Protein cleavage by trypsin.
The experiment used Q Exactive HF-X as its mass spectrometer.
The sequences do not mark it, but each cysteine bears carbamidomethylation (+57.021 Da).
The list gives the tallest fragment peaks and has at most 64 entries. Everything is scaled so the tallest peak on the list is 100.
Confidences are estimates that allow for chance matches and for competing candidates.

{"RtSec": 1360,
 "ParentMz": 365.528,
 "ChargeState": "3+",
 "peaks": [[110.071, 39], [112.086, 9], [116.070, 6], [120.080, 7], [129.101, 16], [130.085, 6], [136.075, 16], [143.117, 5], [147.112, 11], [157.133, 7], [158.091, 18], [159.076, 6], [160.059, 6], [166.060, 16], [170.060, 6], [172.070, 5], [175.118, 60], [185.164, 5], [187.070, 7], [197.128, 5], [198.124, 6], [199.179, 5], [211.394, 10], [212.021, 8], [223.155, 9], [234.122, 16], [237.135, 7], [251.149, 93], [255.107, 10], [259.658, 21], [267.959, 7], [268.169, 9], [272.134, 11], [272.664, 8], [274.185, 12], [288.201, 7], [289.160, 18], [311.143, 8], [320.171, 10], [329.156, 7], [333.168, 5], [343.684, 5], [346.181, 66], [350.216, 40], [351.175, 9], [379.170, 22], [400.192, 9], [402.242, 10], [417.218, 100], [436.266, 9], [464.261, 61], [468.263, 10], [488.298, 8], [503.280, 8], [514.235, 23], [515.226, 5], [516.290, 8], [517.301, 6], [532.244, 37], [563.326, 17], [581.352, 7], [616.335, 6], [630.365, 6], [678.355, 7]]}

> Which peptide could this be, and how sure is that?
#1 LHVNVDAGNR [almost certain]

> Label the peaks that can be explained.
[(110.071, "imm(H)"), (112.086, "imm(R-NH3)"), (158.091, "y1-NH3+"), (159.076, "DA-CO internal"), (172.070, "GN internal"), (175.118, "y1+"), (187.070, "DA internal"), (223.155, "a2+"), (237.135, "HV internal"), (251.149, "b2+"), (272.134, "y2-NH3+"), (289.160, "y2+"), (329.156, "y3-NH3+"), (346.181, "y3+"), (350.216, "b3+"), (351.175, "HVN internal"), (400.192, "y4-NH3+"), (417.218, "y4+"), (436.266, "a4+"), (464.261, "b4+"), (514.235, "y5-H2O+"), (532.244, "y5+"), (563.326, "b5+"), (678.355, "b6+")]